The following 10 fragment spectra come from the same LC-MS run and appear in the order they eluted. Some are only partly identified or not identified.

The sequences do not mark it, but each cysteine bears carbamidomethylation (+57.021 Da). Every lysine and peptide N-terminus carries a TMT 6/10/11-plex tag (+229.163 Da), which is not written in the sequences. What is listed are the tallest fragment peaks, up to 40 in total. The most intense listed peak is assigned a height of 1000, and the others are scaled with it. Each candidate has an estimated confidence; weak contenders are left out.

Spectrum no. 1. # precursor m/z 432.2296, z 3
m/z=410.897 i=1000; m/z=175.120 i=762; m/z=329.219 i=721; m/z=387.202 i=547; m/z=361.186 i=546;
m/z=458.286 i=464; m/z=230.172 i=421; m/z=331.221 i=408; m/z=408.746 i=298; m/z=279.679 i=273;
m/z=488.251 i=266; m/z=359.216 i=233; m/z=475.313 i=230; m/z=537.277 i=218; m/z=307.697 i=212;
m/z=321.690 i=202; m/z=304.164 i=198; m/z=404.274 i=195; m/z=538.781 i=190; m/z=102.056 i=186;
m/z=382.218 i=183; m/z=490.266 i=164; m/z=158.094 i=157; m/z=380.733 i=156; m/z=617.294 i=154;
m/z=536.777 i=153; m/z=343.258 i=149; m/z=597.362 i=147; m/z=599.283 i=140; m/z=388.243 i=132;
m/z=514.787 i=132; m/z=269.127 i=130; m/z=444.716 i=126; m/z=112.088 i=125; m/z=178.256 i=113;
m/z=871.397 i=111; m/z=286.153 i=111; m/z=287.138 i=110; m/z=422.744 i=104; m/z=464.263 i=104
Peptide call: IDRETM[Oxidation]ER
Confidence: very strong, 99%
Lower-ranked matches: nothing close
Assigned peaks: imm(E) = 102.06, imm(R-NH3) = 112.09, y1-NH3 = 158.09, y1 = 175.12, tag ion = 230.17, y2-H2O = 286.15, y2-NH3 = 287.14, y2 = 304.16, b3^2+ = 307.70, b1 = 343.26, y3-CH4SO = 387.20, parent-CH4SO^3+ = 410.90, b5^2+ = 422.74, b2 = 458.29, y4-CH4SO = 488.25, b3-NH3 = 597.36, y5-CH4SO = 617.29

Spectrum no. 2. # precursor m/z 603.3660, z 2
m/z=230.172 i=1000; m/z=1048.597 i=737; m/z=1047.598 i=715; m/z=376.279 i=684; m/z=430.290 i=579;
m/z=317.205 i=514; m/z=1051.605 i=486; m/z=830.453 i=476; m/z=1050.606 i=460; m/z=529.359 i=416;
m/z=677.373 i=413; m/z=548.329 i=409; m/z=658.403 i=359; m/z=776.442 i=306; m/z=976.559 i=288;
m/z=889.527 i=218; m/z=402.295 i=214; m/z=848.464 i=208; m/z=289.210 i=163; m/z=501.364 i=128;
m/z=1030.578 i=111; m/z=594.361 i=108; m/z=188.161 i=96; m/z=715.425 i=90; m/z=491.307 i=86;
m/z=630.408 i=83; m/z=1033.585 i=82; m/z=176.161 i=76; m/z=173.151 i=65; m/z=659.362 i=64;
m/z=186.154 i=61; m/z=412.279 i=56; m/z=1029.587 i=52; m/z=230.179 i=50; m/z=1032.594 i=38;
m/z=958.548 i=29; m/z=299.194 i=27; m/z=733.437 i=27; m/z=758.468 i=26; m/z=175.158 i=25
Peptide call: SLVEGDK
Confidence: moderate, 70%
Lower-ranked matches: SIVEGDK (very weak, 30%)
Assigned peaks, taking the likeliest candidate: tag ion = 230.17, a1 = 289.21, b1 = 317.21, y1 = 376.28, a2 = 402.30, b2-H2O = 412.28, b2 = 430.29, y2 = 491.31, a3 = 501.36, b3 = 529.36, y3 = 548.33, parent-H2O^2+ = 594.36, a4 = 630.41, b4 = 658.40, y4-H2O = 659.36, y4 = 677.37, b5 = 715.43, y5 = 776.44, b6 = 830.45, y6 = 889.53

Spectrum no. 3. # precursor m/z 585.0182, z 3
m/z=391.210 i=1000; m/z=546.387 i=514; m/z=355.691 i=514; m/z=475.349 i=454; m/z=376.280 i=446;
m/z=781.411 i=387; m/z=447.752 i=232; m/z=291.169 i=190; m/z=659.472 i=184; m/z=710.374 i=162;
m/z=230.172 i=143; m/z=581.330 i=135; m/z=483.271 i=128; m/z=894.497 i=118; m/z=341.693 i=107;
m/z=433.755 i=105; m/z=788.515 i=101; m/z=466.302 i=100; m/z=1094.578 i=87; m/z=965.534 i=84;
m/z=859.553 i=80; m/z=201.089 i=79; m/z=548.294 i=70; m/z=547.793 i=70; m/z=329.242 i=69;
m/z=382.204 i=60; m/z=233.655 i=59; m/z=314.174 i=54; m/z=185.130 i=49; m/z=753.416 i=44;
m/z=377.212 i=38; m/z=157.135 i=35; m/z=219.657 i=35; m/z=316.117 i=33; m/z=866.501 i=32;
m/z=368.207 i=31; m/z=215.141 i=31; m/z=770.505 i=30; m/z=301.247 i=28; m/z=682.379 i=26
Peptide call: VHDEALAELAVK
Confidence: very strong, 99%
Lower-ranked matches: nothing close
Assigned peaks: internal-AL-CO = 157.14, internal-AL = 185.13, internal-EA = 201.09, tag ion = 230.17, b2^2+ = 233.66, b3^2+ = 291.17, a1 = 301.25, internal-EAL = 314.17, internal-DEA = 316.12, b1 = 329.24, b4^2+ = 355.69, y1 = 376.28, b5-H2O^2+ = 382.20, b5^2+ = 391.21, b6^2+ = 447.75, b2 = 466.30, y2 = 475.35, b7^2+ = 483.27, y3 = 546.39, b8^2+ = 547.79, b8^2+ M+1 = 548.29, b3 = 581.33, y4 = 659.47, a4 = 682.38, b4 = 710.37, a5 = 753.42, y5-H2O = 770.51, b5 = 781.41, y5 = 788.52, y6 = 859.55, a6 = 866.50, b6 = 894.50, b7 = 965.53, b8 = 1094.58

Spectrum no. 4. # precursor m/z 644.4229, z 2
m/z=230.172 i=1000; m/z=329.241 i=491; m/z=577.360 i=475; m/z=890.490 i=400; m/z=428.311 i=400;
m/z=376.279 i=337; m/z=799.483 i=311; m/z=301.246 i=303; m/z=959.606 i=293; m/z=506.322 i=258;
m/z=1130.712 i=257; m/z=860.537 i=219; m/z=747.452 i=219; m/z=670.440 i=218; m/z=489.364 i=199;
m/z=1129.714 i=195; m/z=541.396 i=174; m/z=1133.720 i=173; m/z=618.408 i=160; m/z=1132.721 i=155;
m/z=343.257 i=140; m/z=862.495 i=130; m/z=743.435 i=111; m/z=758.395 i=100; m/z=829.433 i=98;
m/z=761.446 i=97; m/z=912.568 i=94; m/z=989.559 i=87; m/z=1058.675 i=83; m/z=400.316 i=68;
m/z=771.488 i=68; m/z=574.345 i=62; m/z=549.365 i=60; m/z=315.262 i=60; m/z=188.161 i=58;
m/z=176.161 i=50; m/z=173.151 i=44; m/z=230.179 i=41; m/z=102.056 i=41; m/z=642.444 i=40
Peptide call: VVIEEIK
Confidence: very strong, 99%
Lower-ranked matches: nothing close
Assigned peaks: imm(E) = 102.06, tag ion = 230.17, a1 = 301.25, b1 = 329.24, y1 = 376.28, a2 = 400.32, b2 = 428.31, y2 = 489.36, b3 = 541.40, y3 = 618.41, a4 = 642.44, b4 = 670.44, y4 = 747.45, a5 = 771.49, b5 = 799.48, y5 = 860.54, b6 = 912.57, y6 = 959.61

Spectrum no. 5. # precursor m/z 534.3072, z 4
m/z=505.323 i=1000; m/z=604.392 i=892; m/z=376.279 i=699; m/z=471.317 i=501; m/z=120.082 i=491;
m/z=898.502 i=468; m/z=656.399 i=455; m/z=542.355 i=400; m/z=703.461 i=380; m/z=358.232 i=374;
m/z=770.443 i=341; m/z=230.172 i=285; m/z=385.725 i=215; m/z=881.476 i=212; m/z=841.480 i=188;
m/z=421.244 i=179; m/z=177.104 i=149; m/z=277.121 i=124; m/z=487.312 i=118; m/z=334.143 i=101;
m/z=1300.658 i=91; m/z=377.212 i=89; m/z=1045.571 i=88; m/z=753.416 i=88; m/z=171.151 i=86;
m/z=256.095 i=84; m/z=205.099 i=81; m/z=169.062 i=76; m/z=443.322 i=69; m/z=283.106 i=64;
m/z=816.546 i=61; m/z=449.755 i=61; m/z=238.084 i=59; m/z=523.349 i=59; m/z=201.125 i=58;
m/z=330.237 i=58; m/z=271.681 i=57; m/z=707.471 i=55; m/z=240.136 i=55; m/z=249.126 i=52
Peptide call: QIANNAGFEGSIVVEK
Confidence: very strong, 99%
Lower-ranked matches: nothing close
Assigned peaks: imm(F) = 120.08, internal-GF-CO = 177.10, internal-SI = 201.13, internal-GF = 205.10, tag ion = 230.17, internal-FE-CO = 249.13, internal-FE = 277.12, a1 = 330.24, internal-GFE = 334.14, b1 = 358.23, y1 = 376.28, a2 = 443.32, b2 = 471.32, y2-H2O = 487.31, y2 = 505.32, b3 = 542.36, y3 = 604.39, b4 = 656.40, y4 = 703.46, b5-NH3 = 753.42, b5 = 770.44, y5 = 816.55, b6 = 841.48, b7-NH3 = 881.48, b7 = 898.50, b8 = 1045.57, b11-H2O = 1300.66

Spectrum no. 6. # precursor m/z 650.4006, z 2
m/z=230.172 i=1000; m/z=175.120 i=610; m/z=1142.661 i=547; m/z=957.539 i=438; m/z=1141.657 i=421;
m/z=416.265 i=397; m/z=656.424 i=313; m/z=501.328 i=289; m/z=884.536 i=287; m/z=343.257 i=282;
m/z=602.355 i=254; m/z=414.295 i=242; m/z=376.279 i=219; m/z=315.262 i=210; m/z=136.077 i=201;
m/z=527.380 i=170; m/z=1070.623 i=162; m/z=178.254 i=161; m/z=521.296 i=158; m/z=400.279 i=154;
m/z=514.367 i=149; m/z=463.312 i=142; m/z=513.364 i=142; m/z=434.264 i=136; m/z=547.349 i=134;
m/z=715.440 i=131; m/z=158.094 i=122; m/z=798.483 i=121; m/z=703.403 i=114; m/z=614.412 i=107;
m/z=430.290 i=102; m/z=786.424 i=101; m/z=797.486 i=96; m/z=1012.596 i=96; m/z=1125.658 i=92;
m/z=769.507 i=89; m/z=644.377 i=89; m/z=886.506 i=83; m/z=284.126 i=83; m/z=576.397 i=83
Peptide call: IAIEIDQIR
Confidence: very strong, 99%
Lower-ranked matches: nothing close
Assigned peaks: y1-NH3 = 158.09, y1 = 175.12, tag ion = 230.17, a1 = 315.26, b1 = 343.26, b2 = 414.30, y3 = 416.27, b3 = 527.38, y5 = 644.38, b4 = 656.42, b5 = 769.51, b6 = 884.54, y7 = 886.51, y8 = 957.54, b7 = 1012.60

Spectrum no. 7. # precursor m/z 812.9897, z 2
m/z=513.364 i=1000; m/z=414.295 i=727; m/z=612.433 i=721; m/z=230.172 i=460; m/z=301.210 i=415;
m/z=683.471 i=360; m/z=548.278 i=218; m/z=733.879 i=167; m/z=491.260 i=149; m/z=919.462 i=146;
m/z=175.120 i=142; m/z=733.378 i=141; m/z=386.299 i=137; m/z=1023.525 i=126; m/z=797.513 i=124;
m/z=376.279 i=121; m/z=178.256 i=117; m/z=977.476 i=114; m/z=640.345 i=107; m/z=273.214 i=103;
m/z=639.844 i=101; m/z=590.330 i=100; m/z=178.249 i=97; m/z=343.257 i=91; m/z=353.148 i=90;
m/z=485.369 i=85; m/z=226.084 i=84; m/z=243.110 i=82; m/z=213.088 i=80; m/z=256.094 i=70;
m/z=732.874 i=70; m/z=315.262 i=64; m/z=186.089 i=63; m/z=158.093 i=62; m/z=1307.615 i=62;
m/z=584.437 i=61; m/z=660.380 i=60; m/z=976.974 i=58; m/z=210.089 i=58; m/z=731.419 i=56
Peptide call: ITSEAYELIK
Confidence: strong, 90%
Lower-ranked matches: nothing close
Assigned peaks: tag ion = 230.17, a1 = 315.26, b1 = 343.26, y1 = 376.28, y3-H2O = 584.44, b4 = 660.38, b5 = 731.42, b7 = 1023.53

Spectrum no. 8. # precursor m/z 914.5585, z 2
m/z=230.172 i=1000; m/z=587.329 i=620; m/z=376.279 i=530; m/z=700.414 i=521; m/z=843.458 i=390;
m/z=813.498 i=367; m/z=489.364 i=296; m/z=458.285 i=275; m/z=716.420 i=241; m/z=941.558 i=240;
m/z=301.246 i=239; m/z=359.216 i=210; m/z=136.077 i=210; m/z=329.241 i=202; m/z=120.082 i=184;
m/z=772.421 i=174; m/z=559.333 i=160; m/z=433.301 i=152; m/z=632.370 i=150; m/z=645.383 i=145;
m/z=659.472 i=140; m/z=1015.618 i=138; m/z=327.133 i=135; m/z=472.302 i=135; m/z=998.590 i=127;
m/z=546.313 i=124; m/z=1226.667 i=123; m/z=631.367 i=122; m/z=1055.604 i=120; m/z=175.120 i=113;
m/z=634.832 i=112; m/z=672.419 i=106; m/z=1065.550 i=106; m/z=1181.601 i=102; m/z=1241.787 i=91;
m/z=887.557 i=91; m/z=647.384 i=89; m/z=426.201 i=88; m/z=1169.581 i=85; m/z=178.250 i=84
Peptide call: VEELLQNNGIIK
Confidence: very strong, 99%
Lower-ranked matches: nothing close
Assigned peaks: tag ion = 230.17, a1 = 301.25, b1 = 329.24, y1 = 376.28, b2 = 458.29, y2 = 489.36, a3 = 559.33, b3 = 587.33, y4 = 659.47, a4 = 672.42, b4 = 700.41, b5 = 813.50, y6 = 887.56, b6 = 941.56, y7-NH3 = 998.59, y7 = 1015.62, b7 = 1055.60, b9 = 1226.67, y9 = 1241.79

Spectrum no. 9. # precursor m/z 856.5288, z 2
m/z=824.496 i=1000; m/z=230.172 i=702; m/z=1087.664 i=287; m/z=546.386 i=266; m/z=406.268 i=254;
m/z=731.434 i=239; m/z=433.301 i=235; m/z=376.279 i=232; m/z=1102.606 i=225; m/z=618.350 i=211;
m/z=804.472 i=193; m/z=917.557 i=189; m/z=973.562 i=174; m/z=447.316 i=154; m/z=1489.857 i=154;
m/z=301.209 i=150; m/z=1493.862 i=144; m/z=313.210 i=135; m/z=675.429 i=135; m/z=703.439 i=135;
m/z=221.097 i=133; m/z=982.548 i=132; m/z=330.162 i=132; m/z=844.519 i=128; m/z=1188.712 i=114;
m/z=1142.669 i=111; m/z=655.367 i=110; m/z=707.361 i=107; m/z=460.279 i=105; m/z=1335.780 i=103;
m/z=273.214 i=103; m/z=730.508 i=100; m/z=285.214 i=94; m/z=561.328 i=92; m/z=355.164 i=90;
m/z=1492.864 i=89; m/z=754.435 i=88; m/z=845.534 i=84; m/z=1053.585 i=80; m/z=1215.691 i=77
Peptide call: APQEVIDAIVAK
Confidence: very strong, 99%
Lower-ranked matches: nothing close
Assigned peaks: tag ion = 230.17, a1 = 273.21, b1 = 301.21, internal-PQE = 355.16, y1 = 376.28, y2 = 447.32, y3 = 546.39, b4 = 655.37, y5 = 730.51, b5 = 754.44, y6 = 845.53, b7 = 982.55, b8 = 1053.59
Likely co-fragmented peptide: M[Oxidation]FTGIIEELGK (2+), giving y2 = 433.30, y4 = 675.43, y5 = 804.47, y6 = 917.56, y8 = 1087.66, y9 = 1188.71, y10 = 1335.78

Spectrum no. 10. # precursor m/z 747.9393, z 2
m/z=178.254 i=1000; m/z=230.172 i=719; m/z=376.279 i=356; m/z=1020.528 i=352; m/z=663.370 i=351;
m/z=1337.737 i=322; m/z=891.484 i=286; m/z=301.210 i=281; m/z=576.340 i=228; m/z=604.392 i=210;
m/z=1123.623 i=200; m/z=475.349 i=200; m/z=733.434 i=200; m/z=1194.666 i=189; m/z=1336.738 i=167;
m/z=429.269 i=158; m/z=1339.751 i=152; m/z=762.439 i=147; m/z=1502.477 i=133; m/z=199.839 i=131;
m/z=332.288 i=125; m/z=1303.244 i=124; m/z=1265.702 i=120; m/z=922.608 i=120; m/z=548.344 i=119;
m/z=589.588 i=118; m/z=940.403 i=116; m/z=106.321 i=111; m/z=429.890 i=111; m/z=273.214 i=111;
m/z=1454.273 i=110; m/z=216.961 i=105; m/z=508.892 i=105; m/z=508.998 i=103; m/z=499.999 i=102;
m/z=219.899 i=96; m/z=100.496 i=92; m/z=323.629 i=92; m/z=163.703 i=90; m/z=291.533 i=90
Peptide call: AAGFSVEEVK
Confidence: very strong, 99%
Lower-ranked matches: nothing close
Assigned peaks: tag ion = 230.17, a1 = 273.21, b1 = 301.21, y1 = 376.28, b3 = 429.27, y2 = 475.35, a4 = 548.34, b4 = 576.34, y3 = 604.39, b5 = 663.37, y4 = 733.43, b6 = 762.44, b7 = 891.48, b8 = 1020.53, y8 = 1123.62, y9 = 1194.67

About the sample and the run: The biological material was derived from Desulfitobacterium hafniense DCB-2. Experimental condition: strain: DCB-2; material: cells; extract: OFF-Gel peptide fraction; fraction: 02. Digestion of the proteins employed trypsin. Measured on Orbitrap Fusion Lumos (HCD).